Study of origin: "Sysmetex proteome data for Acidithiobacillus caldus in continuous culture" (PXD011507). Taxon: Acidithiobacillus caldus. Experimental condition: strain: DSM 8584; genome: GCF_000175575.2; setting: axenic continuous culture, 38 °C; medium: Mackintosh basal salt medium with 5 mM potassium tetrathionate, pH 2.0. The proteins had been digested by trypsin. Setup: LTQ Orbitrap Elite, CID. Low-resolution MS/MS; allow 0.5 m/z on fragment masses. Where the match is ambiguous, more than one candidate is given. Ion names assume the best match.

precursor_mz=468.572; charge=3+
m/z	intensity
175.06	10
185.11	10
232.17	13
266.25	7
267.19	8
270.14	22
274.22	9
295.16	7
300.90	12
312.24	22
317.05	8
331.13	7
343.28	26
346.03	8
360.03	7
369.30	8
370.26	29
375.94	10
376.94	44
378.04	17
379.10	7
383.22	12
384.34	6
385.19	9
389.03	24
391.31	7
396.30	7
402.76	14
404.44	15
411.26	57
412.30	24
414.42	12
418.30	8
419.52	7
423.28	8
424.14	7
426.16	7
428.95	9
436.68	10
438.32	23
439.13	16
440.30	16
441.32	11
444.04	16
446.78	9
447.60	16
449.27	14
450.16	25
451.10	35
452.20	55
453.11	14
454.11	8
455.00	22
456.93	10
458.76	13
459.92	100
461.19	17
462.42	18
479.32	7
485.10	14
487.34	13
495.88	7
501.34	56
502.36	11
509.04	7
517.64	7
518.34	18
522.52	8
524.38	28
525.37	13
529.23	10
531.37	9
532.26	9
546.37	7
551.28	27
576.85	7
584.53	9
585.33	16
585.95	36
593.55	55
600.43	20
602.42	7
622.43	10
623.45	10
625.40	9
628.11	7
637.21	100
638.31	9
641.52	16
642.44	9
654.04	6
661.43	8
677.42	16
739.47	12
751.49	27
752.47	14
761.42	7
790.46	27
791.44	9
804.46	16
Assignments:
175.06 y1
300.90 y6²⁺
343.28 y3
402.76 b7²⁺
414.42 y4 or y8²⁺
452.20 b8²⁺
495.88 b9²⁺
501.34 y5
502.36 y5 M+1
531.37 b10²⁺
593.55 y11²⁺
600.43 y6
637.21 y12²⁺
804.46 b7
Best candidate: MSEDNKVVSAPAR, 99%
Molecular formula: C57H98N18O21S; Monoisotopic mass: 1402.6875 Da; Bond coverage: 7 of 12; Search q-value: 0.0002; Protein: Heat-shock protein Hsp20 (BAE27_12030, A0A1E7YSW6); Protein positions: 1-13; Protein's organism: Acidithiobacillus caldus; Residues the ladder does not order: E3-V7, P11-A12